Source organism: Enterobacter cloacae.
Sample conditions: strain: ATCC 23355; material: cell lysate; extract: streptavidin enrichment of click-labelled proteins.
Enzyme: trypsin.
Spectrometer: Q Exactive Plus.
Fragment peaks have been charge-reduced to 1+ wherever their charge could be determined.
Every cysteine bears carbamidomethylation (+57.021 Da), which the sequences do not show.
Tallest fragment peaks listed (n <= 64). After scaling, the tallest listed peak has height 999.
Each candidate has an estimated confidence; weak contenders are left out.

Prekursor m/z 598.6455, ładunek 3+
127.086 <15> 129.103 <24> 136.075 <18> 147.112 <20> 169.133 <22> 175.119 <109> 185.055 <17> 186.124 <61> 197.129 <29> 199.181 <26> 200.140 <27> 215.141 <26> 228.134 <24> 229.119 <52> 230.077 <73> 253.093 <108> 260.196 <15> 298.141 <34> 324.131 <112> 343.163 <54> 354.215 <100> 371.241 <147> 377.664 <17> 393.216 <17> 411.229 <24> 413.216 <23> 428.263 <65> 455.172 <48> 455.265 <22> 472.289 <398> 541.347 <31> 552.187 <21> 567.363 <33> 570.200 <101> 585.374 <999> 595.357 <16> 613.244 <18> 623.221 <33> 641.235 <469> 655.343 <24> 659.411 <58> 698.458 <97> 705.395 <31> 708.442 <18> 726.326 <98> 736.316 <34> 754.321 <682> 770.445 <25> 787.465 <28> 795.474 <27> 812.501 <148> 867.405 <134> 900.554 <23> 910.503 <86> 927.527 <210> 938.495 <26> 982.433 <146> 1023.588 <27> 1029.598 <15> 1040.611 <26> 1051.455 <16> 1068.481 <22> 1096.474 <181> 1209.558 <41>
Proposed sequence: DHAMDALIDNIITPVR
Probability: 0.99
Formula: C77H128N22O25S; Monoisotopic mass: 1792.9142 Da; Backbone bonds with an ion: 13 of 15; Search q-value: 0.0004; Neutral mass: 1792.915 Da
Assigned peaks:
127.086 <15> [?] 129.103 <24> [?] 136.075 <18> [?] 147.112 <20> [?] 169.133 <22> [PV-CO internal] 175.119 <109> [y1] 185.055 <17> [?] 186.124 <61> [y3^2+] 197.129 <29> [PV internal] 199.181 <26> [?] 200.140 <27> [?] 215.141 <26> [IT internal] 228.134 <24> [y4-NH3^2+] 229.119 <52> [ID internal] 230.077 <73> [DN internal] 253.093 <108> [b2] 260.196 <15> [?] 298.141 <34> [?] 324.131 <112> [b3] 343.163 <54> [IDN internal] 354.215 <100> [y3-NH3] 371.241 <147> [y3] 377.664 <17> [b7^2+] 393.216 <17> [?] 411.229 <24> [?] 413.216 <23> [?] 428.263 <65> [?] 455.172 <48> [b4] 455.265 <22> [y4-NH3] 472.289 <398> [y4] 541.347 <31> [?] 552.187 <21> [b5-H2O] 567.363 <33> [y5-H2O] 570.200 <101> [b5] 585.374 <999> [y5] 595.357 <16> [?] 613.244 <18> [a6] 623.221 <33> [b6-H2O] 641.235 <469> [b6] 655.343 <24> [?] 659.411 <58> [?] 698.458 <97> [y6] 705.395 <31> [?] 708.442 <18> [?] 726.326 <98> [a7] 736.316 <34> [b7-H2O] 754.321 <682> [b7] 770.445 <25> [?] 787.465 <28> [?] 795.474 <27> [y7-NH3] 812.501 <148> [y7] 867.405 <134> [b8] 900.554 <23> [?] 910.503 <86> [y8-NH3] 927.527 <210> [y8] 938.495 <26> [?] 982.433 <146> [b9] 1023.588 <27> [y9-NH3] 1029.598 <15> [?] 1040.611 <26> [y9] 1051.455 <16> [?] 1068.481 <22> [a10] 1096.474 <181> [b10] 1209.558 <41> [b11]